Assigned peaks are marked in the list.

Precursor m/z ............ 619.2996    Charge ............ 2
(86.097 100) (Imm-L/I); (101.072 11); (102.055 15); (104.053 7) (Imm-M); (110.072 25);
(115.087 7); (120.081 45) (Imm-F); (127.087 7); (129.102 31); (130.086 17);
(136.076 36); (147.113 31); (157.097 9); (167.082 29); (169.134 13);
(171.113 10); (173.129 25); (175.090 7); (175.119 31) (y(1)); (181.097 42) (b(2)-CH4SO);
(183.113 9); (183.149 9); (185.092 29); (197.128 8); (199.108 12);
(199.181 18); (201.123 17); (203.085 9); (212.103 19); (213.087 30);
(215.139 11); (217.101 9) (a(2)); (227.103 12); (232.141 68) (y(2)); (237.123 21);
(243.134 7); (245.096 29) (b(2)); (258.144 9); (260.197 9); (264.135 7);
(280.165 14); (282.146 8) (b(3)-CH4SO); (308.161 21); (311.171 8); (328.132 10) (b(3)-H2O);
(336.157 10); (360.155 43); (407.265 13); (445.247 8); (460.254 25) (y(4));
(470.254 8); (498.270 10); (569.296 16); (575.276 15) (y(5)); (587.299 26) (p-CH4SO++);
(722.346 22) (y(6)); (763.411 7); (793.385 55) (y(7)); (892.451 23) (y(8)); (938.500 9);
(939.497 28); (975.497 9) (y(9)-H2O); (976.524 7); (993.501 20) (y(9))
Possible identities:
- M[Oxidation]PTVAFDLDGR (confidence 0.99)
Mods: oxidation on M1 | Formula: C53H84N14O18S | Matched intensity: 43% | Bonds covered: 8 of 10 | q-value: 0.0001 | From protein: Mitochondrial cytochrome c oxidase subunit VIa (CELE_F22B5.4, Q19708) | Protein positions: 129-139 | Observed mass: 1236.585 Da | Residues the ladder does not order: M1-P2, L8-D9

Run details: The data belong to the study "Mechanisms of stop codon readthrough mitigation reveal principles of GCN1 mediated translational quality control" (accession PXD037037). Organisms in this study: Caenorhabditis elegans and Homo sapiens. Proteins were subjected to digestion with trypsin. How were the spectra acquired? On Q Exactive HF, using HCD.